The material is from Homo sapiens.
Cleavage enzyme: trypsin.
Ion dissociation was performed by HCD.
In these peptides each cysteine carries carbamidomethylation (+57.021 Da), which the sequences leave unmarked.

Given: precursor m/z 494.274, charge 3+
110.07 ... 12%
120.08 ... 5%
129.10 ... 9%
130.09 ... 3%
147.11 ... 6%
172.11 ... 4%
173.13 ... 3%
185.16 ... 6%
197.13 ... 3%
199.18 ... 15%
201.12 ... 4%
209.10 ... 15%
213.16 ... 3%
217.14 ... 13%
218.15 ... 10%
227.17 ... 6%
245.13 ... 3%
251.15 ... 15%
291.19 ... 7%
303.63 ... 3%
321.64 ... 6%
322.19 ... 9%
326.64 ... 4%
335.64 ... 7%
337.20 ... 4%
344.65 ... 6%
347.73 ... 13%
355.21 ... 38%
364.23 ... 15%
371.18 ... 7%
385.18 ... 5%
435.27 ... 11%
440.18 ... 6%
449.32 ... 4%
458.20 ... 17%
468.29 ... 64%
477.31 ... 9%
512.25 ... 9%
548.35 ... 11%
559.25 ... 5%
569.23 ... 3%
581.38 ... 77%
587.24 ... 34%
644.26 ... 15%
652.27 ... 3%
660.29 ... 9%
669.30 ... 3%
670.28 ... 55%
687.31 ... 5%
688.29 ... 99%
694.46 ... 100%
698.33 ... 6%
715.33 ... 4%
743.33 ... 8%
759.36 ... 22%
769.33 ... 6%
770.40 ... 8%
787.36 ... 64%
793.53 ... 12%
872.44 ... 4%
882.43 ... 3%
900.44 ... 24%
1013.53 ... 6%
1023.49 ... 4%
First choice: ERGDQ[Deamidated]TVLILHAK [confident]
PTMs: deamidation on Q5
Calculated mass: 1479.8045 Da
Intensity explained: 86%
Bond coverage: 9 of 12
Precursor neutral mass: 1479.800 Da
Fragment assignments:
147.11 → y1 +K
218.15 → y2 +A
355.21 → y3 +H
468.29 → y4 +L
581.38 → y5 +I
291.19 → y5²⁺
694.46 → y6 +L
347.73 → y6²⁺
793.53 → y7 +V
458.20 → b4
587.24 → b5 +Q[Deamidated]
688.29 → b6 +T
344.65 → b6²⁺
787.36 → b7 +V
900.44 → b8 +L
1013.53 → b9 +I
129.10 → y1-H2O
130.09 → y1-NH3
201.12 → y2-NH3
337.20 → y3-H2O
440.18 → b4-H2O
569.23 → b5-H2O
670.28 → b6-H2O
335.64 → b6-H2O²⁺
385.18 → b7-H2O²⁺
882.43 → b8-H2O
559.25 → a5
660.29 → a6
759.36 → a7
872.44 → a8
185.16 → internal-VL-CO
199.18 → internal-LI-CO
209.10 → internal-HA
213.16 → internal-VL
227.17 → internal-LI
251.15 → internal-LH
322.19 → internal-LHA
364.23 → internal-ILH
435.27 → internal-ILHA
477.31 → internal-LILH
110.07 → immonium H